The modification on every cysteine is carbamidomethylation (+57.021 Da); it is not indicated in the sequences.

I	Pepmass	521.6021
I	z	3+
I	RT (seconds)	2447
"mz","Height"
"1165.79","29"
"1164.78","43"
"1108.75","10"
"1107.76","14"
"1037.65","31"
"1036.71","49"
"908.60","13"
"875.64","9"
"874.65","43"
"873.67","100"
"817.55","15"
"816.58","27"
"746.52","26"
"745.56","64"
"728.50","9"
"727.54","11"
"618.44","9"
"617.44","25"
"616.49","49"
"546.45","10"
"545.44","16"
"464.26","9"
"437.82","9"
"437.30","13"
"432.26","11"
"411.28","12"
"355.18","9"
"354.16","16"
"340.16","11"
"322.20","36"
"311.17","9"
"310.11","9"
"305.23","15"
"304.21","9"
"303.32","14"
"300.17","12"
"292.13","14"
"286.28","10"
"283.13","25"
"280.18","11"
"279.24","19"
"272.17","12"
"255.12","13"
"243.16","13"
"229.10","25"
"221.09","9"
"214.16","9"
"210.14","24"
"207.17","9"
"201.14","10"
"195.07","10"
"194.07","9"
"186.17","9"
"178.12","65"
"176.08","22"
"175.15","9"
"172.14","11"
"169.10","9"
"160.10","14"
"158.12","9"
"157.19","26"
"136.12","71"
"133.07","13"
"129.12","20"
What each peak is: no assignments
Call: no reliable match
Measured neutral mass: 1561.784 Da

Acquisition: Enzymatic digestion was performed using trypsin. The experiment used HCD for fragmentation. Fragment masses are of low resolution, good to about 0.5 m/z.